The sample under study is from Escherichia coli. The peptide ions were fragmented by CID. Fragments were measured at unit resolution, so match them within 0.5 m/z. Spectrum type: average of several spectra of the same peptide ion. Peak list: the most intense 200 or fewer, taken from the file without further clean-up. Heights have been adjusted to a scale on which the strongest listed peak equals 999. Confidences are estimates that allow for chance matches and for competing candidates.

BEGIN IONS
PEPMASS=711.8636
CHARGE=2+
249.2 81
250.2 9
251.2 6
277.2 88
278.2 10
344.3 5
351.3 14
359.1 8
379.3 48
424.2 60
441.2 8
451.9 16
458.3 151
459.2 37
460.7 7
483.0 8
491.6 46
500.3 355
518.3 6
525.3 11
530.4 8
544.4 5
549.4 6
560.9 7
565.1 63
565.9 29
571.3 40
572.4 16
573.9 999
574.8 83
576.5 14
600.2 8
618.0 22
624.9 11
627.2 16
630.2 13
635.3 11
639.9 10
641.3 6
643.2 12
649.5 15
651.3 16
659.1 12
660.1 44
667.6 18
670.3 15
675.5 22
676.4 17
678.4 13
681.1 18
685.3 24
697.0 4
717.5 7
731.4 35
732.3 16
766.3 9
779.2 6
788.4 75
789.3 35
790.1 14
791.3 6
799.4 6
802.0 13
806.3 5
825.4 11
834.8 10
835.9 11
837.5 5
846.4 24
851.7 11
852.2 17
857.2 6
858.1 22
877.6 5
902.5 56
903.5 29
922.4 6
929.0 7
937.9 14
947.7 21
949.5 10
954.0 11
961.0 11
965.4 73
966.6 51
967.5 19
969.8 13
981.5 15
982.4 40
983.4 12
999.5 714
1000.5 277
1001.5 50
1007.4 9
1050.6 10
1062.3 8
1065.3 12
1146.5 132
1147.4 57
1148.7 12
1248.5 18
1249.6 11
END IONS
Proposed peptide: YIFPNGC(cam)LPSVR
Confidence: 0.99
Also possible: none
Mods: carbamidomethylation on C7 | Molecular formula: C65H99N17O17S | Monoisotopic mass: 1421.7126 Da | Cleavages seen: 7 of 11 | Source protein: Cyclopropane-fatty-acyl-phospholipid synthase (cfa, P0A9H7) | Location: 284-295 | Protein's organism: Escherichia coli | Order not shown by the fragments: Y1-I2, P9-R12
Matched peaks: 573.9 is y10^2; 999.5 is y9; 500.3 is y9^2; 1000.5 is y9 13C; 458.3 is y4; 1146.5 is y10; 277.2 is b2; 249.2 is a2; 788.4 is y7; 965.4 is b8; 424.2 is b3; 1147.4 is y10 13C; 902.5 is y8; 966.6 is b8 13C; 982.4 is y9-NH3; 571.3 is y5; 459.2 is y4 13C; 789.3 is y7 13C; 731.4 is y6; 903.5 is y8 13C; 572.4 is y5 13C; 732.3 is y6 13C; 983.4 is y9-NH3 13C